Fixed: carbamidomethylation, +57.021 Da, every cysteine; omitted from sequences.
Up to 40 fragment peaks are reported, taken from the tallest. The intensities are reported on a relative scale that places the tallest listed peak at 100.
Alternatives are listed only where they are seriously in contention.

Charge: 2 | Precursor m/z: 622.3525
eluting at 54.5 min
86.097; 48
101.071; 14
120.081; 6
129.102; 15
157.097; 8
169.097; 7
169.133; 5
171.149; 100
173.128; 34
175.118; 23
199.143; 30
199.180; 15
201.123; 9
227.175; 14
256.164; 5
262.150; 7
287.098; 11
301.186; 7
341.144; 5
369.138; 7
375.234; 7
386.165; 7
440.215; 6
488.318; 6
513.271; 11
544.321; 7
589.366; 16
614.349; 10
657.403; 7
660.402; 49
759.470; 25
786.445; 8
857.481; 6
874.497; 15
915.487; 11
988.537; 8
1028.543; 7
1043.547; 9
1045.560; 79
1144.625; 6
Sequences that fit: {"VVGNDVATILSR": "confident"}
Mods: none | Error: -2.2 ppm | Matched intensity: 81% | Bond coverage: 11 of 11
Interpreted peaks:
171.149 a2+
1045.560 y10+
660.402 y6+
86.097 L/I immonium
173.128 int LS-CO
199.143 b2+
759.470 y7+
175.118 y1+
589.366 y5+
199.180 int IL-CO
129.102 int VG-CO
874.497 y8+
227.175 int IL
287.098 int GND
201.123 int LS
988.537 y9+
157.097 int VG
375.234 y3+
386.165 int VGND
1028.543 y10-NH3+
262.150 y2+
1144.625 y11+
488.318 y4+
256.164 b3+

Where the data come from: Taxon: Homo sapiens. Sample details: clinical group: rheumatoid arthritis; material: CD4+ T cells; treatment: tocilizumab; time: 4 months; method: LC-MS/MS Q Exactive. Tandem mass spectra were obtained by HCD.